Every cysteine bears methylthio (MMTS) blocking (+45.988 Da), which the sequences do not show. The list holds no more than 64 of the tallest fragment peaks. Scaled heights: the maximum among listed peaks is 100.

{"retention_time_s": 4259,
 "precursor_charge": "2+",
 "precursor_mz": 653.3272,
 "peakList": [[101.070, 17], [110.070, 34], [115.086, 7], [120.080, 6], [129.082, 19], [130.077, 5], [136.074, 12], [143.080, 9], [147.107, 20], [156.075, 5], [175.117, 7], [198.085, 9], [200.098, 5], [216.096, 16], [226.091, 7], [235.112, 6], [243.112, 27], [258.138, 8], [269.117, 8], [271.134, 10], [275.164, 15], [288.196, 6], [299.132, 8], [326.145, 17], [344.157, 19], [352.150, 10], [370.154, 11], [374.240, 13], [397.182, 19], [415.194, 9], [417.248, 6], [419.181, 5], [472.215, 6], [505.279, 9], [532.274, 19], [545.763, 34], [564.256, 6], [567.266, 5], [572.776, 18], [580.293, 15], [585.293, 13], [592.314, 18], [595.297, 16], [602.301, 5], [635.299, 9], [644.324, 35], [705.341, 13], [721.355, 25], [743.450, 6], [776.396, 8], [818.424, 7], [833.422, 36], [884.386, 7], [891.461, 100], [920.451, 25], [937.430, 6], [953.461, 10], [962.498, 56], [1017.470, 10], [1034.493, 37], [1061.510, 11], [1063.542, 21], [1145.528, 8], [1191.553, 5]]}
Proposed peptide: GANTAGLESMVQK
Chance of being right: 99%
Chemical formula: C53H92N16O20S; Monoisotopic mass: 1304.6395 Da; Precursor error: +0.3 ppm; Explained intensity: 44%; Backbone bonds with an ion: 8 of 12; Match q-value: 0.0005; Residues whose order the peaks leave open: G1-N3, V11-K13
Fragment matches: a2+ 101.070 | b3+ 243.112 | b4-H2O+ 326.145 | b4+ 344.157 | y3+ 374.240 | b5-H2O+ 397.182 | b5+ 415.194 | b6+ 472.215 | y4+ 505.279 | y10++ 532.274 | y11-H2O++ 580.293 | y5+ 592.314 | parent-H2O++ 644.324 | y6+ 721.355 | y8+ 891.461 | y9+ 962.498 | y10+ 1063.542

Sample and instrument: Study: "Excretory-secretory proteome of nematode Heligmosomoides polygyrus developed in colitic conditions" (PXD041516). The sample analysed here came from Heligmosomoides polygyrus bakeri. Conditions of this sample: material: excretory-secretory products; time: L4 stage (6 days post infection). The peptides come from proteins digested with trypsin. Instrument for these spectra: LTQ Orbitrap Elite.